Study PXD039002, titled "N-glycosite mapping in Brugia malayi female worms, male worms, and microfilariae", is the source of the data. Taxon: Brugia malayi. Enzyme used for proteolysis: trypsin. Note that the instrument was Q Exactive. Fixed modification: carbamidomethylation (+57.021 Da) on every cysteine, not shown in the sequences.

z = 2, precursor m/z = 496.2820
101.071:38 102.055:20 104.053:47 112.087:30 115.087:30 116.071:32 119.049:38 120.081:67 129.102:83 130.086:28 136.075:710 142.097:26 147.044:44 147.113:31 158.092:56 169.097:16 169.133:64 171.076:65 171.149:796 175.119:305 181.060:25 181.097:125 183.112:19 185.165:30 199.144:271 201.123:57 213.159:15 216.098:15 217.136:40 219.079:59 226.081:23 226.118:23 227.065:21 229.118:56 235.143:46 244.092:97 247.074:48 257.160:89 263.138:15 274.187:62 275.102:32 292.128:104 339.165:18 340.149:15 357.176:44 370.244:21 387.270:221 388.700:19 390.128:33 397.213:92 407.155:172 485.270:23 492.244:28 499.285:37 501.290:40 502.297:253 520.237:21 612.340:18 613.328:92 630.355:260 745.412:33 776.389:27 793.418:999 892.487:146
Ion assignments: 175.119 y1 +R, 274.187 y2 +V, 387.270 y3 +I, 502.297 y4 +D, 630.355 y5 +Q, 793.418 y6 +Y, 397.213 y6^2, 892.487 y7 +V, 199.144 b2 +VV, 158.092 y1-NH3, 257.160 y2-NH3, 370.244 y3-NH3, 485.270 y4-NH3, 612.340 y5-H2O, 613.328 y5-NH3, 776.389 y6-NH3, 388.700 y6-NH3^2, 171.149 a2, 185.165 int(IV-CO), 201.123 int(DI-CO), 213.159 int(IV), 216.098 int(QD-CO), 229.118 int(DI), 235.143 int(VY-CO), 244.092 int(QD), 263.138 int(VY), 292.128 int(YQ), 357.176 int(QDI), 407.155 int(YQD), 520.237 int(YQDI), 101.071 Q immonium, 112.087 R-NH3 immonium, 136.075 Y immonium
Proposed peptide: VVYQDIVR - 99%
Neutral mass: 990.549 Da
Stretches of unproven order: none